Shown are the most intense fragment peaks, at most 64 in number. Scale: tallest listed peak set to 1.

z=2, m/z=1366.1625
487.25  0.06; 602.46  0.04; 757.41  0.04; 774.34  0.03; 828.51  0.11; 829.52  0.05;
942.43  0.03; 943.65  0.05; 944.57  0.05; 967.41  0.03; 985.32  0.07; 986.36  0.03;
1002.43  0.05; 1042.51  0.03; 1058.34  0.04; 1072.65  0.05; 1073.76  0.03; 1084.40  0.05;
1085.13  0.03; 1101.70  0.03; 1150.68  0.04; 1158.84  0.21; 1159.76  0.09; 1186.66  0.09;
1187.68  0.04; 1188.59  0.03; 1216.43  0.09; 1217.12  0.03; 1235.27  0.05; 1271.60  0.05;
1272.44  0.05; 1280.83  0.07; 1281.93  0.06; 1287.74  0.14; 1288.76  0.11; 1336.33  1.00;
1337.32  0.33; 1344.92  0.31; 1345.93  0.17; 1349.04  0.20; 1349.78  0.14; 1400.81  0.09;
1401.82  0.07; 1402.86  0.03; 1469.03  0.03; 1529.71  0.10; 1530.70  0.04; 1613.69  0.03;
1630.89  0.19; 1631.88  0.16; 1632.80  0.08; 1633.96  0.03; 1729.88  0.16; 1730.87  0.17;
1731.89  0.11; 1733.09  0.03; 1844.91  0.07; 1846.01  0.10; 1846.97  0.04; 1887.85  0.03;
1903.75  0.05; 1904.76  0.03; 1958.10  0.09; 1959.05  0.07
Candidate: (+43.01)-QEDKDDLDVTELTNEDLLDQLVK
Posterior probability: 80%
Not ruled out: none of these 20%
Measured neutral mass: 2730.310 Da
Peak identities:
y20++	1158.84
y14	1630.89
y15 M+1	1730.87
y15	1729.88
y14 M+1	1631.88
y11	1287.74
y11 M+1	1288.76
y7	828.51
y13	1529.71
y16 M+1	1846.01
y21++	1216.43
y12	1400.81
y17	1958.10
y10	1186.66
y12 M+1	1401.82
y16	1844.91
b8-NH3	985.32
y22++	1280.83
y17 M+1	1959.05
y4	487.25
y7 M+1	829.52
b9-NH3	1084.40
y9	1072.65
y8	943.65
y22-H2O++	1271.60
b16	1903.75
b8	1002.43
b6-NH3	757.41
y13 M+1	1530.70
y10 M+1	1187.68
y5	602.46
b16 M+1	1904.76
y9 M+1	1073.76
b8-NH3 M+1	986.36
b6	774.34

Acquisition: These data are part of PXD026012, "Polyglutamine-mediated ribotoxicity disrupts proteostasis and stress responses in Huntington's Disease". The study's record names Homo sapiens and Mus musculus. Experimental condition: method: CID, ion trap MS/MS peak list (MaxQuant). Digested with trypsin. Fragments were measured at unit resolution, so match them within 0.5 m/z.